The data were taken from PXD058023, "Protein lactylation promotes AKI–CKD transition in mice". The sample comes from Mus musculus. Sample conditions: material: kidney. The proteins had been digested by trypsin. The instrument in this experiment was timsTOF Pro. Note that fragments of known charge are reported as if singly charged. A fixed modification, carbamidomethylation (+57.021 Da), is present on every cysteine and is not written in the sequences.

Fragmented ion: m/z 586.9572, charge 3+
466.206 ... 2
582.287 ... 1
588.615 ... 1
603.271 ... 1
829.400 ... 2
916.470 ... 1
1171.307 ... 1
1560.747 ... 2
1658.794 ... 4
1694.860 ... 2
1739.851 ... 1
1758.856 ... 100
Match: TPCEEILVK[hydroxyisobutyryl]HM[Oxidation]GSR [0.40]
Precursor neutral mass: 1757.850 Da
Annotated peaks: 1758.856 (parent), 1560.747 (y12), 466.206 (y4), 829.400 (y13^2+), 916.470 (y7), 603.271 (y5)